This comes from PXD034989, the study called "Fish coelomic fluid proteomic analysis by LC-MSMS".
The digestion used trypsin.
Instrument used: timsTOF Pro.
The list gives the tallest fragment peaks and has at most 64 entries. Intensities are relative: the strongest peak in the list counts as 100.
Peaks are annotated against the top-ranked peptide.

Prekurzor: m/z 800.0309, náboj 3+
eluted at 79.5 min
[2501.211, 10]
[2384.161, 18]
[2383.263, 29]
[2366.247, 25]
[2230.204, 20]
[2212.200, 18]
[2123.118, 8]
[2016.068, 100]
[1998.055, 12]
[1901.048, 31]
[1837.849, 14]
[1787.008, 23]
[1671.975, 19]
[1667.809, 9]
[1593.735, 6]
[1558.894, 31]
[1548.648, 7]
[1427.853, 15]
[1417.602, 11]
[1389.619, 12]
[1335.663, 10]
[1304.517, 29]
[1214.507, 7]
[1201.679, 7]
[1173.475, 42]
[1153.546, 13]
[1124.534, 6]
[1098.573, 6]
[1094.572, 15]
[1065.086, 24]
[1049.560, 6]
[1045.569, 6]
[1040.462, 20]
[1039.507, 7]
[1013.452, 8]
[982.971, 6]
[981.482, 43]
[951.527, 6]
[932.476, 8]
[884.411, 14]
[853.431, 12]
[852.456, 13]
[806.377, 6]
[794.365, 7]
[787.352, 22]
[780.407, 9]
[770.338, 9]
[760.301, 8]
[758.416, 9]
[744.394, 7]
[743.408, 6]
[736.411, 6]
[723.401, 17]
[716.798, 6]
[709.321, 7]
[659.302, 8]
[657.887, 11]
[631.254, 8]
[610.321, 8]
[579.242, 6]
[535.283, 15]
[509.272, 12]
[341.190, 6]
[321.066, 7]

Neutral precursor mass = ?
First m/z − 1.00728, then × 3: 2397.071 Da.

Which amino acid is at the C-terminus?
Lysine [K].

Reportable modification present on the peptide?
Yes. On the peptide: carbamidomethylation on C1, carbamidomethylation on C2 and carbamidomethylation on C9.

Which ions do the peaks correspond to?
509.272 y4
610.321 y5
723.401 y6
852.456 y7
981.482 y8
1094.572 y9
806.377 y13++
982.971 y16++
1039.507 y17++
321.066 b2
659.302 b5
787.352 b6
884.411 b7
1013.452 b8
1173.475 b9
1304.517 b10
1417.602 b11
709.321 b11++
1593.735 y13-H2O
770.338 b6-NH3
1389.619 a11
794.365 prec-NH3+++
631.254 internal PEC(cam)MI
760.301 internal PEC(cam)MIE

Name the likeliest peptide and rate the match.
C(cam)C(cam)LKPQPEC(cam)MIEELTSFQK (secure, 99%)

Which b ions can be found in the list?
b2, b5, b6, b7, b8, b9, b10 and b11.

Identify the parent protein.
Vitamin D-binding protein (LOC113091267, A0A6P6NUH6, Carassius auratus), residues 264 to 282; it is shared, with other genes numbering 8.